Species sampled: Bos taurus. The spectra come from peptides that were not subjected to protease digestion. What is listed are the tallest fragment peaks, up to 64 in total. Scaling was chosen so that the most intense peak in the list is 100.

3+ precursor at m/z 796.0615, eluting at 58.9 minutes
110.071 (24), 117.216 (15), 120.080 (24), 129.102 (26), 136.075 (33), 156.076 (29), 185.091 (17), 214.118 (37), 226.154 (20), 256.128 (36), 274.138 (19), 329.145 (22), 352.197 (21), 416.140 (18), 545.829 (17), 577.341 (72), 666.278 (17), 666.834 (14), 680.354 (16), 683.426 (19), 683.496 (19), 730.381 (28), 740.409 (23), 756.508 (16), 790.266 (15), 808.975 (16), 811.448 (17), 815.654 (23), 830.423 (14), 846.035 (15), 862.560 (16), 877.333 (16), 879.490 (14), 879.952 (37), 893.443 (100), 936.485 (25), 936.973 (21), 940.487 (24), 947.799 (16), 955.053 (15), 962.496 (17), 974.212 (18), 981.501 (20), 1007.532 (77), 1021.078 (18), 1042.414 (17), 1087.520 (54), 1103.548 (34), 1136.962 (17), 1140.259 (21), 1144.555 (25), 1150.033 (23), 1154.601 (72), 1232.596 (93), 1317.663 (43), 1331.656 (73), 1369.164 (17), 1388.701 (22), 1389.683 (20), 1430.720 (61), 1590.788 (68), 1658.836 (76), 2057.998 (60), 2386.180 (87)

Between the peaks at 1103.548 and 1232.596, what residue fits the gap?
The interval measures 129.048 and matches glutamate (E), residue mass 129.043.

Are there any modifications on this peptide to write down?
Nope.

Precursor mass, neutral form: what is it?
The expression (m/z − 1.00728) × 3 evaluates to 2385.163 Da.

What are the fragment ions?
[(110.071, "Imm-H"), (136.075, "Imm-Y"), (156.076, "y1"), (214.118, "b2"), (329.145, "b3"), (352.197, "y3"), (416.140, "internal NDGE"), (577.341, "y5"), (740.409, "y6"), (811.448, "y7"), (936.485, "y16^2"), (940.487, "y8"), (1103.548, "y9"), (1232.596, "y10"), (1331.656, "y11"), (1430.720, "y12"), (1658.836, "y14"), (2057.998, "y18")]

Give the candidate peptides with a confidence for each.
VNDGENVDLVVEYEAYPKPVH (prob. 99%)

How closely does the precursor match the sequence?
Calculation gives m/z 796.0569, hence an error of +5.8 ppm.

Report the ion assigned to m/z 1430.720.
At m/z 1430.720: y12, corresponding to the last 12 residues (VVEYEAYPKPVH), charge 1+.

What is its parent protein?
Mast/stem cell growth factor receptor Kit (KIT, P43481), residues 326 to 346 (other genes whose proteins hold it: 1).

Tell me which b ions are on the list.
b2 and b3.